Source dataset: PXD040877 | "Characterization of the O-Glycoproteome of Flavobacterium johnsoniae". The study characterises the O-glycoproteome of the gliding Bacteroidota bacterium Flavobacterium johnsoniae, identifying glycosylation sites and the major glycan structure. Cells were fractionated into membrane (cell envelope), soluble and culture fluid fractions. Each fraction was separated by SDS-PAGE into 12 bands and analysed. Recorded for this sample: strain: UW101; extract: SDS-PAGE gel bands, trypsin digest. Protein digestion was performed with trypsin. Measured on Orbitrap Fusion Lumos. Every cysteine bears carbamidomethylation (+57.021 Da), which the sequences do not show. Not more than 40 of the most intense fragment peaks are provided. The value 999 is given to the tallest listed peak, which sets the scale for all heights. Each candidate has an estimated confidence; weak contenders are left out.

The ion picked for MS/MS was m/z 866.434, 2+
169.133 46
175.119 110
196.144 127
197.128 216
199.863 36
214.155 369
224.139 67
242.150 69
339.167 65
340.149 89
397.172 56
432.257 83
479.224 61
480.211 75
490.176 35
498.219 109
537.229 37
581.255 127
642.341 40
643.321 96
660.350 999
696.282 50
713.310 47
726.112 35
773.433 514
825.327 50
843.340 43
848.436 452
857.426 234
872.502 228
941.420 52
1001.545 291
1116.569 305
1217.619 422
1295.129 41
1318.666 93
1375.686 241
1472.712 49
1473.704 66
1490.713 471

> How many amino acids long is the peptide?
Length: 16 residues.

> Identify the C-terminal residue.
That is arginine (R).

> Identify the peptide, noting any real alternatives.
QIDGTTDEVLPMGSIR - almost certain

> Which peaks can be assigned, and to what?
175.119 y1
214.155 a2
224.139 b2-18
242.150 b2
339.167 b3-18
340.149 b3-17
397.172 b4-17
432.257 y4
498.219 b5-17
642.341 y6-18
643.321 y6-17
660.350 y6
713.310 b7-18
773.433 y7
843.340 b8-17
857.426 precursor-18^2+
872.502 y8
941.420 b9-18
1001.545 y9
1116.569 y10
1217.619 y11
1318.666 y12
1375.686 y13
1472.712 y14-18
1473.704 y14-18 13C
1490.713 y14

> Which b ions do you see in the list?
b2.